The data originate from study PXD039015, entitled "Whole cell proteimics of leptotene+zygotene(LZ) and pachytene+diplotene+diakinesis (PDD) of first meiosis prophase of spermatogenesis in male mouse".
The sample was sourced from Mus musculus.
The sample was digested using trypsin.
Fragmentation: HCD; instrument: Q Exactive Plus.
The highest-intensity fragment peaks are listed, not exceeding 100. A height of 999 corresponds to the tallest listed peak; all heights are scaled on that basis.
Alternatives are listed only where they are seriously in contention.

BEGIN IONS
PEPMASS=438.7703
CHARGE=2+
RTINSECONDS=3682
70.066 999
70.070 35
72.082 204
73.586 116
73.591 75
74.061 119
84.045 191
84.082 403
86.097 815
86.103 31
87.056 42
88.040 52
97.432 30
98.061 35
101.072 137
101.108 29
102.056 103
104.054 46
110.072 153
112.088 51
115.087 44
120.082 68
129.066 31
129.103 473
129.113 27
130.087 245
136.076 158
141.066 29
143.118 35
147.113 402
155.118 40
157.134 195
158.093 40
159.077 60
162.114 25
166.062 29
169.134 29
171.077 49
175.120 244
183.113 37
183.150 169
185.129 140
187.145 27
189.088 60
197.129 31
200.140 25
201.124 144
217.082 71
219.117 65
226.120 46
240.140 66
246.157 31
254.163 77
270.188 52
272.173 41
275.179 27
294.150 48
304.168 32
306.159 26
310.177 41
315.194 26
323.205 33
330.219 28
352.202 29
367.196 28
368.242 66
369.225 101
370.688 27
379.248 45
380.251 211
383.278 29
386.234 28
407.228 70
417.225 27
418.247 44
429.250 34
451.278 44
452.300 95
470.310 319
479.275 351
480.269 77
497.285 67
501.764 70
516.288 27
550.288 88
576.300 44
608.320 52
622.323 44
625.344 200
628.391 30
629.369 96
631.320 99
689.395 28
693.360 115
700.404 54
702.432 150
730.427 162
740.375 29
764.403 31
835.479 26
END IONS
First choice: RLISPYK, probability 0.99
Modifications: none; Molecular formula: C41H69N11O10; Theoretical neutral mass: 875.5229 Da; Precursor error: +3.6 ppm; From protein: Histone acetyltransferase type B catalytic subunit (Hat1, Q8BY71); Taxon: Mus musculus; Precursor neutral mass: 875.526 Da
What each peak is: 70.066 is Imm-P, 84.082 is Imm-K-NH3, 86.097 is Imm-L/I, 101.108 is Imm-K, 112.088 is Imm-R-NH3, 129.103 is y1-H2O+, 129.113 is a1+, 130.087 is y1-NH3+, 136.076 is Imm-Y, 147.113 is y1+, 275.179 is b5-H2O++, 310.177 is y2+, 352.202 is y6-NH3++, 383.278 is b3+, 407.228 is y3+, 452.300 is b4-H2O+, 470.310 is b4+, 702.432 is a6+, 730.427 is b6+